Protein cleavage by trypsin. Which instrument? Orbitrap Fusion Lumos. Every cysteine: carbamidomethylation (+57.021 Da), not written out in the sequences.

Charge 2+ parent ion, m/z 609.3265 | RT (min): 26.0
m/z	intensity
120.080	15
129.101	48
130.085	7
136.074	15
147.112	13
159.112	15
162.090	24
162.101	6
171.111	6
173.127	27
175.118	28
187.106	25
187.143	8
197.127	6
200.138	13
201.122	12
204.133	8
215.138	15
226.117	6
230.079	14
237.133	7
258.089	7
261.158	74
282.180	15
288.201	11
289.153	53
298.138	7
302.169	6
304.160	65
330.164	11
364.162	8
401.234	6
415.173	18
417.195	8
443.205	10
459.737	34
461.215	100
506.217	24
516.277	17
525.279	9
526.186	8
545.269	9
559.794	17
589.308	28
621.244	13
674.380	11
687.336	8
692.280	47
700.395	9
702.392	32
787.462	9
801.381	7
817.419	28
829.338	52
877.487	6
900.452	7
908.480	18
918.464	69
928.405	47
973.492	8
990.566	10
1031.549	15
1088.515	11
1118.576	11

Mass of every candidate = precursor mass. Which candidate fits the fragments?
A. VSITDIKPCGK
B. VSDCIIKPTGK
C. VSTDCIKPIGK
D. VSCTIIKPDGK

Option A, VSITDIKPCGK.

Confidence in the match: 0.99
Labelled peaks:
| m/z | ion |
|---|---|
| 129.10 | y(1)-H2O+ |
| 130.09 | y(1)-NH3+ |
| 147.11 | y(1)+ |
| 159.11 | a(2)+ |
| 187.11 | b(2)+ |
| 204.13 | y(2)+ |
| 282.18 | b(3)-H2O+ |
| 302.17 | int(SIT) |
| 330.16 | int(ITD) |
| 364.16 | y(3)+ |
| 401.23 | b(4)+ |
| 417.20 | int(SITD) |
| 443.21 | y(4)-H2O+ |
| 459.74 | y(8)++ |
| 461.22 | y(4)+ |
| 516.28 | y(9)++ |
| 559.79 | y(10)++ |
| 589.31 | y(5)+ |
| 702.39 | y(6)+ |
| 817.42 | y(7)+ |
| 900.45 | y(8)-H2O+ |
| 918.46 | y(8)+ |
| 1031.55 | y(9)+ |
| 1118.58 | y(10)+ |